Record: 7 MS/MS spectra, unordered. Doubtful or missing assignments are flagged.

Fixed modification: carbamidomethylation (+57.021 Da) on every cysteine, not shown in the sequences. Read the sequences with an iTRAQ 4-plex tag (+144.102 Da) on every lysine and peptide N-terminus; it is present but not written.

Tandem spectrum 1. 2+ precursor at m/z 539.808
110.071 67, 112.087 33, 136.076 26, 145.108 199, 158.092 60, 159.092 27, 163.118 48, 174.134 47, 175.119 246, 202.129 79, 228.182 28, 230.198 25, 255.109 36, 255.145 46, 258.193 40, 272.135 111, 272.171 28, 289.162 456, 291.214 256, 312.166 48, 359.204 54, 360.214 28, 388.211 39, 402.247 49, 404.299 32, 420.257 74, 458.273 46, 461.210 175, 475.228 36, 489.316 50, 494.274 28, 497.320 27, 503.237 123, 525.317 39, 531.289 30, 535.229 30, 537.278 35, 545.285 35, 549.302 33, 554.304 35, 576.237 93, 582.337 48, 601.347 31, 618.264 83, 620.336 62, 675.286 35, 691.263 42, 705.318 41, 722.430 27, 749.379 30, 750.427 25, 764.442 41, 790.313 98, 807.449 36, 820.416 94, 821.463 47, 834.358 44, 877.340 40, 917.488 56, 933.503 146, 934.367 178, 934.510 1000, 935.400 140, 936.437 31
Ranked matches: {"LAEAEEK at M+1": 0.90}
Formula: C41[13C]6H80N10[15N]2O16; From protein: Flagellum-associated coiled-coil domain-containing protein 1 (Flacc1, Q8BVM7); Position in protein: 360-366; Measured neutral mass: 1077.601 Da (M+1 peak)
Identified fragments:
110.071 67 [none], 112.087 33 [none], 136.076 26 [none], 145.108 199 [intact tag], 158.092 60 [none], 159.092 27 [none], 163.118 48 [none], 174.134 47 [none], 175.119 246 [none], 202.129 79 [none], 228.182 28 [none], 230.198 25 [a1], 255.109 36 [none], 255.145 46 [none], 258.193 40 [b1], 272.135 111 [none], 272.171 28 [none], 289.162 456 [none], 291.214 256 [y1], 312.166 48 [none], 359.204 54 [none], 360.214 28 [none], 388.211 39 [none], 402.247 49 [y2-18], 404.299 32 [none], 420.257 74 [y2], 458.273 46 [b3], 461.210 175 [none], 475.228 36 [none], 489.316 50 [none], 494.274 28 [none], 497.320 27 [none], 503.237 123 [none], 525.317 39 [none], 531.289 30 [y3-18], 535.229 30 [none], 537.278 35 [none], 545.285 35 [none], 549.302 33 [y3], 554.304 35 [none], 576.237 93 [none], 582.337 48 [none], 601.347 31 [none], 618.264 83 [none], 620.336 62 [y4], 675.286 35 [none], 691.263 42 [none], 705.318 41 [none], 722.430 27 [none], 749.379 30 [y5], 750.427 25 [none], 764.442 41 [none], 790.313 98 [none], 807.449 36 [none], 820.416 94 [y6], 821.463 47 [none], 834.358 44 [none], 877.340 40 [none], 917.488 56 [none], 933.503 146 [none], 934.367 178 [none], 934.510 1000 [none], 935.400 140 [none], 936.437 31 [none]

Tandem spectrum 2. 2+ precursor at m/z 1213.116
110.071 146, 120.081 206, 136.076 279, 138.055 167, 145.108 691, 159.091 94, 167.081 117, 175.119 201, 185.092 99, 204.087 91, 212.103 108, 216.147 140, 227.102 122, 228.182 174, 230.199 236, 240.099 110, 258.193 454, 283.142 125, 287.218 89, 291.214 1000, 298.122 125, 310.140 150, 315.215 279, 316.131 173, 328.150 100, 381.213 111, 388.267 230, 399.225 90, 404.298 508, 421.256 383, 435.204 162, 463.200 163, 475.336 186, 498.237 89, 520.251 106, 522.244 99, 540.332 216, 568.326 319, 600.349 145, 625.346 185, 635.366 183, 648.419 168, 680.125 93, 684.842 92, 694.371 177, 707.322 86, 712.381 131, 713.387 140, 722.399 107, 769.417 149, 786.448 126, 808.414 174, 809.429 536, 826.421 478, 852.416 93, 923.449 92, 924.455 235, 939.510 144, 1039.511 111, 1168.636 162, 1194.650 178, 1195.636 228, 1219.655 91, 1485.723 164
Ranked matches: {"IYFGSNIPSMFVDSSCALK at M+1": 0.99}
Formula: C104[13C]6H170N24[15N]2O31S2; From protein: Erlin-1 (Erlin1, Q91X78); Position in protein: 297-315; Measured neutral mass: 2424.217 Da (M+1 peak)
Identified fragments:
110.071 146 [none], 120.081 206 [immonium F], 136.076 279 [immonium Y], 138.055 167 [none], 145.108 691 [intact tag], 159.091 94 [none], 167.081 117 [PS-18 internal], 175.119 201 [none], 185.092 99 [PS internal], 204.087 91 [none], 212.103 108 [none], 216.147 140 [none], 227.102 122 [none], 228.182 174 [none], 230.199 236 [a1], 240.099 110 [none], 258.193 454 [b1], 283.142 125 [none], 287.218 89 [none], 291.214 1000 [y1], 298.122 125 [PSM-18 internal], 310.140 150 [none], 315.215 279 [none], 316.131 173 [PSM internal], 328.150 100 [none], 381.213 111 [none], 388.267 230 [none], 399.225 90 [none], 404.298 508 [y2], 421.256 383 [b2], 435.204 162 [none], 463.200 163 [PSMF internal], 475.336 186 [y3], 498.237 89 [none], 520.251 106 [none], 522.244 99 [none], 540.332 216 [a3], 568.326 319 [b3], 600.349 145 [none], 625.346 185 [b4], 635.366 183 [y4], 648.419 168 [none], 680.125 93 [none], 684.842 92 [none], 694.371 177 [b5-18], 707.322 86 [none], 712.381 131 [b5], 713.387 140 [b5 13C], 722.399 107 [y5], 769.417 149 [none], 786.448 126 [none], 808.414 174 [b6-18], 809.429 536 [y6], 826.421 478 [b6], 852.416 93 [none], 923.449 92 [none], 924.455 235 [y7], 939.510 144 [b7], 1039.511 111 [none], 1168.636 162 [none], 1194.650 178 [none], 1195.636 228 [none], 1219.655 91 [none], 1485.723 164 [y12]

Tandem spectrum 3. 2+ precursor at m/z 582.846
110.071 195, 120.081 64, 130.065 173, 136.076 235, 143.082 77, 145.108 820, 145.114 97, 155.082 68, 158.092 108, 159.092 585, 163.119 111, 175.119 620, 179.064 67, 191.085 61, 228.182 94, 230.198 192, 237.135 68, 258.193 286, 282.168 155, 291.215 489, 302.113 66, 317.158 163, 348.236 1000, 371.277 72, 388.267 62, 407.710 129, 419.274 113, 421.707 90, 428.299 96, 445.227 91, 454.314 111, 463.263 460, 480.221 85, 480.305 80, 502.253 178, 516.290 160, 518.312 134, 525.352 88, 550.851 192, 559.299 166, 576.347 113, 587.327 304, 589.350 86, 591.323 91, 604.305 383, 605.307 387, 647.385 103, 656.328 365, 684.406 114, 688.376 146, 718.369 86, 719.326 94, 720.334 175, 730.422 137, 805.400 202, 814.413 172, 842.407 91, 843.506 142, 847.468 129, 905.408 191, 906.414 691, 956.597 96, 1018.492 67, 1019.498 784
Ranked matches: {"ILM(ox)AIN(deam)GK": 0.99}
Formula: C46[13C]6H93N11[15N]2O14S; From protein: Membrane-associated progesterone receptor component 1 (Pgrmc1, O55022); Position in protein: 89-96; Measured neutral mass: 1163.677 Da
Identified fragments:
110.071 195 [none], 120.081 64 [none], 130.065 173 [none], 136.076 235 [none], 143.082 77 [none], 145.108 820 [intact tag], 145.114 97 [none], 155.082 68 [none], 158.092 108 [none], 159.092 585 [none], 163.119 111 [none], 175.119 620 [none], 179.064 67 [none], 191.085 61 [none], 228.182 94 [none], 230.198 192 [a1], 237.135 68 [none], 258.193 286 [b1], 282.168 155 [none], 291.215 489 [y1], 302.113 66 [none], 317.158 163 [none], 348.236 1000 [y2], 371.277 72 [b2], 388.267 62 [none], 407.710 129 [none], 419.274 113 [none], 421.707 90 [none], 428.299 96 [none], 445.227 91 [none], 454.314 111 [b3-64], 463.263 460 [y3], 480.221 85 [none], 480.305 80 [none], 502.253 178 [none], 516.290 160 [none], 518.312 134 [b3], 525.352 88 [b4-64], 550.851 192 [parent-64(2+)], 559.299 166 [none], 576.347 113 [y4], 587.327 304 [none], 589.350 86 [b4], 591.323 91 [none], 604.305 383 [none], 605.307 387 [none], 647.385 103 [y5], 656.328 365 [none], 684.406 114 [none], 688.376 146 [none], 718.369 86 [none], 719.326 94 [none], 720.334 175 [none], 730.422 137 [y6-64], 805.400 202 [none], 814.413 172 [none], 842.407 91 [none], 843.506 142 [y7-64], 847.468 129 [none], 905.408 191 [none], 906.414 691 [none], 956.597 96 [none], 1018.492 67 [none], 1019.498 784 [none]

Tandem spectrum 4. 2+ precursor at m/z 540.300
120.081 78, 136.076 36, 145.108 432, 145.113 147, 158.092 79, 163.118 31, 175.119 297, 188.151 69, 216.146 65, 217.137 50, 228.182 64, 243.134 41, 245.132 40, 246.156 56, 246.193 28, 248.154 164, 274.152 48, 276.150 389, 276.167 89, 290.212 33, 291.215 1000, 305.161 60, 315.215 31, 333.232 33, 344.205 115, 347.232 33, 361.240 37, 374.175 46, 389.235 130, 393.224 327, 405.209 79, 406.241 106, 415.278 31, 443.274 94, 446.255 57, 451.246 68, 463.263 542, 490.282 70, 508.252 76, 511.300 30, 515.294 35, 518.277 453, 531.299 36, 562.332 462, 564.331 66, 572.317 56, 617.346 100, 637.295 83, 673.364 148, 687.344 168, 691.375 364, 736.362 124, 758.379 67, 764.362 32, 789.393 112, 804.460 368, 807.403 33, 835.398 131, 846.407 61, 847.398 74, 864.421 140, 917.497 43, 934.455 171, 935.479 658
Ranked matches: {"MIEVGDK": 0.90}
Formula: C41[13C]6H82N10[15N]2O14S; Measured neutral mass: 1078.585 Da
Identified fragments:
120.081 78 [none], 136.076 36 [none], 145.108 432 [intact tag], 145.113 147 [none], 158.092 79 [none], 163.118 31 [none], 175.119 297 [none], 188.151 69 [none], 216.146 65 [none], 217.137 50 [none], 228.182 64 [none], 243.134 41 [IE internal], 245.132 40 [none], 246.156 56 [none], 246.193 28 [none], 248.154 164 [a1], 274.152 48 [none], 276.150 389 [b1], 276.167 89 [none], 290.212 33 [none], 291.215 1000 [y1], 305.161 60 [none], 315.215 31 [none], 333.232 33 [none], 344.205 115 [none], 347.232 33 [none], 361.240 37 [a2], 374.175 46 [none], 389.235 130 [b2], 393.224 327 [none], 405.209 79 [none], 406.241 106 [y2], 415.278 31 [none], 443.274 94 [none], 446.255 57 [none], 451.246 68 [none], 463.263 542 [y3], 490.282 70 [a3], 508.252 76 [none], 511.300 30 [none], 515.294 35 [none], 518.277 453 [b3], 531.299 36 [parent-18(2+)], 562.332 462 [y4], 564.331 66 [none], 572.317 56 [none], 617.346 100 [b4], 637.295 83 [none], 673.364 148 [y5-18], 687.344 168 [none], 691.375 364 [y5], 736.362 124 [none], 758.379 67 [none], 764.362 32 [none], 789.393 112 [b6], 804.460 368 [y6], 807.403 33 [none], 835.398 131 [none], 846.407 61 [none], 847.398 74 [none], 864.421 140 [none], 917.497 43 [none], 934.455 171 [none], 935.479 658 [none]

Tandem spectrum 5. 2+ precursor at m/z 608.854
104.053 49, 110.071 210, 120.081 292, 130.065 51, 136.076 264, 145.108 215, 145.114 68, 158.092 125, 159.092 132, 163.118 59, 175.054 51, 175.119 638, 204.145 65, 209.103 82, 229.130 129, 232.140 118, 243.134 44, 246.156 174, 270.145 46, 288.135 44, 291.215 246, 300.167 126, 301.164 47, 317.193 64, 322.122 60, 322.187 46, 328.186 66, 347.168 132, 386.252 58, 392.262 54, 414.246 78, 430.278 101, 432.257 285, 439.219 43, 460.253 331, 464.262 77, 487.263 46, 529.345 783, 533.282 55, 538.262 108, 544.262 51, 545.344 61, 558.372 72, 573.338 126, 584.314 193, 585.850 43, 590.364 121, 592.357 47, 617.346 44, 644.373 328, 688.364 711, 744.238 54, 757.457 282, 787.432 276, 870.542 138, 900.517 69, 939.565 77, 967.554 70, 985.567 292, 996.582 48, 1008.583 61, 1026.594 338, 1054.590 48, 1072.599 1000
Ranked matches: {"SS(fo)LLDVLAAR": 0.90}
Formula: C50[13C]3H93N14[15N]O17; From protein: Broad substrate specificity ATP-binding cassette transporter ABCG2 (Abcg2, Q7TMS5); Position in protein: 86-95; Measured neutral mass: 1215.693 Da
Identified fragments:
104.053 49 [none], 110.071 210 [none], 120.081 292 [none], 130.065 51 [none], 136.076 264 [none], 145.108 215 [intact tag], 145.114 68 [none], 158.092 125 [y1-17], 159.092 132 [none], 163.118 59 [none], 175.054 51 [none], 175.119 638 [y1], 204.145 65 [a1], 209.103 82 [none], 229.130 129 [y2-17], 232.140 118 [b1], 243.134 44 [none], 246.156 174 [y2], 270.145 46 [none], 288.135 44 [none], 291.215 246 [none], 300.167 126 [y3-17], 301.164 47 [none], 317.193 64 [y3], 322.122 60 [none], 322.187 46 [none], 328.186 66 [LDV internal], 347.168 132 [b2], 386.252 58 [none], 392.262 54 [none], 414.246 78 [none], 430.278 101 [y4], 432.257 285 [a3], 439.219 43 [none], 460.253 331 [b3], 464.262 77 [none], 487.263 46 [none], 529.345 783 [y5], 533.282 55 [none], 538.262 108 [none], 544.262 51 [none], 545.344 61 [a4], 558.372 72 [none], 573.338 126 [b4], 584.314 193 [none], 585.850 43 [none], 590.364 121 [none], 592.357 47 [none], 617.346 44 [none], 644.373 328 [y6], 688.364 711 [b5], 744.238 54 [none], 757.457 282 [y7], 787.432 276 [b6], 870.542 138 [y8], 900.517 69 [b7], 939.565 77 [none], 967.554 70 [y9-18], 985.567 292 [y9], 996.582 48 [none], 1008.583 61 [none], 1026.594 338 [none], 1054.590 48 [none], 1072.599 1000 [none]

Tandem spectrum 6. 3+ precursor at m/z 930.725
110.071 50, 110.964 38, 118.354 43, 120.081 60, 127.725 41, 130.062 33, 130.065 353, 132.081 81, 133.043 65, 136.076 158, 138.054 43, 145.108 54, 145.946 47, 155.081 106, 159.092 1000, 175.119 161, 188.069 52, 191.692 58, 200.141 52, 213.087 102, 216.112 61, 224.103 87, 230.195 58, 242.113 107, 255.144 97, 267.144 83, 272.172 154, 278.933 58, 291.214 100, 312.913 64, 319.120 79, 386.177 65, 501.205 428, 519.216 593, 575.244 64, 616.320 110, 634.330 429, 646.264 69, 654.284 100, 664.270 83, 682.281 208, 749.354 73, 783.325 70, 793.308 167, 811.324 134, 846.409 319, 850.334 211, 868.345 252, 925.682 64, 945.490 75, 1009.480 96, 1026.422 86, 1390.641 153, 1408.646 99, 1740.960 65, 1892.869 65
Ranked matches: none found
Measured neutral mass: 2789.153 Da

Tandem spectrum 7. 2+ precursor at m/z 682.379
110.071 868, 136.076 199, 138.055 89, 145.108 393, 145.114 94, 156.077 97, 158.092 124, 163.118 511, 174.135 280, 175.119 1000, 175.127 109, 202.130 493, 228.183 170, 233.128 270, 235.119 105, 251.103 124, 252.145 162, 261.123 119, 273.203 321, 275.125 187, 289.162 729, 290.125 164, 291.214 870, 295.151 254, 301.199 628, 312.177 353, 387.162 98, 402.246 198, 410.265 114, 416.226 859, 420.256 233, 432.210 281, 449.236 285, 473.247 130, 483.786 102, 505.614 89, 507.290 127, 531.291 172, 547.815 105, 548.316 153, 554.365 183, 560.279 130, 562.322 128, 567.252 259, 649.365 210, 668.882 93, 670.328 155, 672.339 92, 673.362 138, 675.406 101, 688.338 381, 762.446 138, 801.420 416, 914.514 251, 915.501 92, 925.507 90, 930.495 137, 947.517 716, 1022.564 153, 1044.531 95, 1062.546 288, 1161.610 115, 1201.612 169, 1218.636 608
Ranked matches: {"GVN(deam)GSQLLHHR at M+1": 0.90}
Formula: C55[13C]3H95N20[15N]O17; From protein: Sperm-associated antigen 11B (Spag11b, Q3UW43); Position in protein: 47-57; Measured neutral mass: 1362.743 Da (M+1 peak)
Identified fragments:
110.071 868 [immonium H], 136.076 199 [none], 138.055 89 [none], 145.108 393 [intact tag], 145.114 94 [none], 156.077 97 [none], 158.092 124 [y1-17], 163.118 511 [none], 174.135 280 [a1], 175.119 1000 [y1], 175.127 109 [none], 202.130 493 [b1], 228.183 170 [none], 233.128 270 [none], 235.119 105 [none], 251.103 124 [none], 252.145 162 [none], 261.123 119 [none], 273.203 321 [a2], 275.125 187 [HH internal], 289.162 729 [none], 290.125 164 [none], 291.214 870 [none], 295.151 254 [y2-17], 301.199 628 [b2], 312.177 353 [y2], 387.162 98 [none], 402.246 198 [none], 410.265 114 [none], 416.226 859 [b3], 420.256 233 [none], 432.210 281 [y3-17], 449.236 285 [y3], 473.247 130 [b4], 483.786 102 [none], 505.614 89 [none], 507.290 127 [none], 531.291 172 [none], 547.815 105 [none], 548.316 153 [none], 554.365 183 [none], 560.279 130 [b5], 562.322 128 [y4], 567.252 259 [none], 649.365 210 [none], 668.882 93 [none], 670.328 155 [b6-18], 672.339 92 [none], 673.362 138 [parent-17(2+)], 675.406 101 [y5], 688.338 381 [b6], 762.446 138 [none], 801.420 416 [b7], 914.514 251 [b8], 915.501 92 [none], 925.507 90 [none], 930.495 137 [y8-17], 947.517 716 [y8], 1022.564 153 [none], 1044.531 95 [y9-18], 1062.546 288 [y9], 1161.610 115 [y10], 1201.612 169 [none], 1218.636 608 [none]

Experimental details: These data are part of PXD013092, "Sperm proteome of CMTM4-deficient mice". Source species: Mus musculus. Sample conditions: material: sperm; itraq mix: Cmtm4 knockout and wild type. Peptides were produced with trypsin as the protease. What were the spectra measured on? Q Exactive.